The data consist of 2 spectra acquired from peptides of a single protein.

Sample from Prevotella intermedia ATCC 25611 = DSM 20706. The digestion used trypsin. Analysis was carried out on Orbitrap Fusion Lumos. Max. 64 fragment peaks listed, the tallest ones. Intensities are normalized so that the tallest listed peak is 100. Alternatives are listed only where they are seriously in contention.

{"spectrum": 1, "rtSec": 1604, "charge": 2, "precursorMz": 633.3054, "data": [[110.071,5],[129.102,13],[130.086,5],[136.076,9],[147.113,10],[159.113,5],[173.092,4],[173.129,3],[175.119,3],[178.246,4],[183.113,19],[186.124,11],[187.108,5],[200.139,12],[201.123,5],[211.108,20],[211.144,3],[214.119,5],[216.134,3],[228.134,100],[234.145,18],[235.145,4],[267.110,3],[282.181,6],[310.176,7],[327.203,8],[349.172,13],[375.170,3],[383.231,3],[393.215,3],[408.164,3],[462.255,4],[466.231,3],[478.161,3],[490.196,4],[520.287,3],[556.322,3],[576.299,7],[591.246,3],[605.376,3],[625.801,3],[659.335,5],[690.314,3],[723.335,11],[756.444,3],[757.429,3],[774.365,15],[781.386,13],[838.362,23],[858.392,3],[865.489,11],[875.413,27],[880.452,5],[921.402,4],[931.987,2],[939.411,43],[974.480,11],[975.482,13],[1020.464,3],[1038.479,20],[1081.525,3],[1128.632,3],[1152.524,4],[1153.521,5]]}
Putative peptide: LNVTDM[Oxidation]NLDSK - almost certain
Labelled peaks:
y1	147.11
y2	234.15
y3	349.17
y4	462.26
y5	576.30
y6	723.34
y7	838.36
y8	939.41
y9	1038.48
y10	1152.52
b2	228.13
b3	327.20
b6	690.31
y1-H2O	129.10
y1-NH3	130.09
y2-H2O	216.13
y6-CH4SO	659.34
y7-CH4SO	774.37
y8-CH4SO	875.41
y8-H2O	921.40
y9-CH4SO	974.48
y9-H2O	1020.46
b2-NH3	211.11
b3-NH3	310.18
a2	200.14
int. VT-CO	173.13
int. VT-H2O	183.11
int. NV-CO	186.12
int. VT	201.12
int. NV	214.12
int. M[Oxidation]NL	375.17
int. TDM[Oxidation]N	478.16
int. DM[Oxidation]NL	490.20
y2 13C	235.15
y9-CH4SO 13C	975.48
y10 13C	1153.52

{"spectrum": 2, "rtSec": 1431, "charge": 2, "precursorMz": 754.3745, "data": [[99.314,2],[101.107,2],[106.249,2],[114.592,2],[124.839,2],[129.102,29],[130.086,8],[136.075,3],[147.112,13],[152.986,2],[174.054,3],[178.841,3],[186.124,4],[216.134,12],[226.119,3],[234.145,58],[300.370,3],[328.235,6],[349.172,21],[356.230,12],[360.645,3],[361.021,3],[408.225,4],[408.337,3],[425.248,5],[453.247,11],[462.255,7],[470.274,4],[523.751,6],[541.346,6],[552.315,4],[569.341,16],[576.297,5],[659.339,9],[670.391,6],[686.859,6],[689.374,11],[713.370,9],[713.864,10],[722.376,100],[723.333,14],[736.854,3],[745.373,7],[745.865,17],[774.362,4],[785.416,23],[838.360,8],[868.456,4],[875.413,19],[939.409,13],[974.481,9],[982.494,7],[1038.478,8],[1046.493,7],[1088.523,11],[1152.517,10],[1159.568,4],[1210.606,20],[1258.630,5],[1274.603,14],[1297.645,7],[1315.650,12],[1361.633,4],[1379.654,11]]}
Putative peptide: KGGLNVTDM[Oxidation]NLDSK - almost certain
Labelled peaks:
y1	147.11
y2	234.15
y3	349.17
y4	462.26
y5	576.30
y6	723.33
y7	838.36
y8	939.41
y9	1038.48
y10	1152.52
y13	1379.65
b2	186.12
b4	356.23
b5	470.27
b6	569.34
b7	670.39
b8	785.42
b10	1046.49
b10++	523.75
b11	1159.57
b12	1274.60
b13	1361.63
y1-H2O	129.10
y1-NH3	130.09
y2-H2O	216.13
y6-CH4SO	659.34
y7-CH4SO	774.36
y8-CH4SO	875.41
y9-CH4SO	974.48
y10-CH4SO	1088.52
y12-CH4SO	1258.63
y13-CH4SO	1315.65
b3-NH3	226.12
b5-NH3	453.25
b6-NH3	552.32
b9-CH4SO	868.46
b10-CH4SO	982.49
b12-CH4SO	1210.61
b13-CH4SO	1297.65
a1	101.11
a4	328.24
a6	541.35
prec-CH4SO++	722.38
prec-H2O++	745.37
prec-NH3++	745.87

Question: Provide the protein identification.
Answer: Uncharacterized protein (CTM62_04450, A0A2D3M3Q3).

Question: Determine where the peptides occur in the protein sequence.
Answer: KGGLNVTDMNLDSK (30-43), LNVTDMNLDSK (33-43).

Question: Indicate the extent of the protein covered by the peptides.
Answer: 7% of the sequence (14 out of 206 residues).